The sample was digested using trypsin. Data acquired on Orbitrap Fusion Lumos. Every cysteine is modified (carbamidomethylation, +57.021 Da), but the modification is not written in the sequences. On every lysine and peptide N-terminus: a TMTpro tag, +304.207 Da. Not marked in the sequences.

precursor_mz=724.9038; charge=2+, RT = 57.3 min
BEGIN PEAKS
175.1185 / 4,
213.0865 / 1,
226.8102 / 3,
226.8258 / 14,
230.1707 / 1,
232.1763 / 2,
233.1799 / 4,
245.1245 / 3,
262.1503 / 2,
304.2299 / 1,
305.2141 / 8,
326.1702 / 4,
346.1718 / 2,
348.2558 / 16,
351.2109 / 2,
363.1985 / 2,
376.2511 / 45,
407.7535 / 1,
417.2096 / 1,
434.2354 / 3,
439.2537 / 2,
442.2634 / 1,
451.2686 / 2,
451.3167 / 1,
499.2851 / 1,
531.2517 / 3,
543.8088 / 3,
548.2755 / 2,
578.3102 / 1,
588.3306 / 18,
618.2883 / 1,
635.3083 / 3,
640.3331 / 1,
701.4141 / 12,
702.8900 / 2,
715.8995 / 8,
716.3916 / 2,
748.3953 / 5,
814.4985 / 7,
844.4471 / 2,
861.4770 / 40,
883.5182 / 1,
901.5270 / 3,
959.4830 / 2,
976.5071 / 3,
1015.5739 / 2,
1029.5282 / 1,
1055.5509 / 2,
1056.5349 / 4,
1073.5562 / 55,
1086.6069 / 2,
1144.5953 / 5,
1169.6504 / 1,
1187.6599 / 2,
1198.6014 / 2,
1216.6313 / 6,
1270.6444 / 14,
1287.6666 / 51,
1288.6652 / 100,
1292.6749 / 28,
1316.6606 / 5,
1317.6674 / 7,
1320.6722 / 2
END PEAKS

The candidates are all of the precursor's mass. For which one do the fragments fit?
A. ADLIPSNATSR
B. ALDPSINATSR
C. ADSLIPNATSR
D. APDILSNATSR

Answer: D
For the b and y ions, the match counts are 13 for A, 13 for B, 12 for C and 18 for D.

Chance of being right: 0.99
Identified fragments: 175.1185: y1, 262.1503: y2, 363.1985: y3, 434.2354: y4, 548.2755: y5, 635.3083: y6, 748.3953: y7, 861.4770: y8, 976.5071: y9, 1073.5562: y10, 376.2511: b1, 588.3306: b3, 701.4141: b4, 814.4985: b5, 901.5270: b6, 1015.5739: b7, 1086.6069: b8, 1187.6599: b9, 245.1245: y2-NH3, 346.1718: y3-NH3, 417.2096: y4-NH3, 531.2517: y5-NH3, 618.2883: y6-NH3, 844.4471: y8-NH3, 959.4830: y9-NH3, 1055.5509: y10-H2O, 1056.5349: y10-NH3, 883.5182: b6-H2O, 1169.6504: b9-H2O, 348.2558: a1, 715.8995: p-H2O 2+, 716.3916: p-NH3 2+, 213.0865: internal PD, 326.1702: internal PDI, 439.2537: internal PDIL, 640.3331: internal PDILSN, 305.2141: tag ion